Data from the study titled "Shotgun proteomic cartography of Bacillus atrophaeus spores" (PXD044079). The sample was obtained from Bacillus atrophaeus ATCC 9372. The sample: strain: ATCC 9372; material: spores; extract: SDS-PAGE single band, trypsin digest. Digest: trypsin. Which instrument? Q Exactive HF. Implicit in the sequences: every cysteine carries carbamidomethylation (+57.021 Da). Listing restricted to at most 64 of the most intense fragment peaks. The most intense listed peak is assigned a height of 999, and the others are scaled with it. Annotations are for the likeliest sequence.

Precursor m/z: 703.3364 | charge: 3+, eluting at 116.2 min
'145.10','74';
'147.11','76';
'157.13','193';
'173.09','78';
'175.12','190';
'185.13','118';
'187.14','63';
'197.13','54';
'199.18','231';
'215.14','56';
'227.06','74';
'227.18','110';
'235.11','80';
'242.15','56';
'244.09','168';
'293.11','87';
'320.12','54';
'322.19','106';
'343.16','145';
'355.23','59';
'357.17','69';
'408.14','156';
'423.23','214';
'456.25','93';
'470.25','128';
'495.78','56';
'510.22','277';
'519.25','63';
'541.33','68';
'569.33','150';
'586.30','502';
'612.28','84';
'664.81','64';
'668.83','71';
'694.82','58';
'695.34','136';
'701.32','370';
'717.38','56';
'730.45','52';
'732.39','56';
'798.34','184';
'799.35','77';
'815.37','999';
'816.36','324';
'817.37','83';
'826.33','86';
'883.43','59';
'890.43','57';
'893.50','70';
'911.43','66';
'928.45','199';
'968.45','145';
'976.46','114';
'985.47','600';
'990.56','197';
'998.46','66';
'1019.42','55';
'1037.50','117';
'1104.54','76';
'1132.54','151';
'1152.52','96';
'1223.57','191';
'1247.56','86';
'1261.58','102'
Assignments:
175.12 y1
322.19 y2
423.23 y3
586.30 y4
701.32 y5
815.37 y6
928.45 y7
985.47 y8
1132.54 y9
1247.56 y10
227.18 b2
355.23 b3
569.33 b5
732.39 b6
976.46 b8
798.34 y6-NH3
911.43 y7-NH3
968.45 y8-NH3
199.18 a2
541.33 a5
242.15 internal IQ
244.09 internal QD
293.11 internal YE
320.12 internal DFG
343.16 internal QDV
357.17 internal IQD
408.14 internal YED
456.25 internal IQDV
Potential peptides:
  LIQDVYEDFGLNDYTFR - 99%
Modified residues: none
Elemental formula: C97H138N22O31
Error: -1.2 ppm
Bonds covered: 14 of 16
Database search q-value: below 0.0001
Protein: Threonine--tRNA ligase (thrS, A0ABM5LZS5)
Residues: 407-423
Protein's organism: Bacillus atrophaeus
Measured neutral mass: 2106.987 Da